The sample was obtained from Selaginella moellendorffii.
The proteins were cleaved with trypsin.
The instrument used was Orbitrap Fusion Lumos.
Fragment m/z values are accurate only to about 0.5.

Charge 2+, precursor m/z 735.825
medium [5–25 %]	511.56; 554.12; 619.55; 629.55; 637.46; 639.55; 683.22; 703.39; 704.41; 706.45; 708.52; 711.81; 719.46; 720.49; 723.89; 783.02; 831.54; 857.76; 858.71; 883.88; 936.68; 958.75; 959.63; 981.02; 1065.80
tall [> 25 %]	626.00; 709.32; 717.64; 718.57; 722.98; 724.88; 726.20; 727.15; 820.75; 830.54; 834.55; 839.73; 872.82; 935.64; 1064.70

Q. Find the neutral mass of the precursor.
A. The neutral mass is 1469.635 Da, from (m/z − 1.00728) × 2.

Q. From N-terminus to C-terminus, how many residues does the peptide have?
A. It contains 12 residues.

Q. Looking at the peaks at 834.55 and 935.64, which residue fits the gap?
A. The gap amounts to 101.09; the matching residue is threonine (T) at residue mass 101.05.

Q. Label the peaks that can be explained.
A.
y7 834.55
y8 935.64
y9 1064.70
y10²⁺ 626.00
b5 637.46
b6-H2O 706.45
p-H2O²⁺ 727.15
y8 M+1 936.68
y9 M+1 1065.80

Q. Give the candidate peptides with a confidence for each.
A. GYWETSDENLEK
Confidence: 0.99
Also possible: none in contention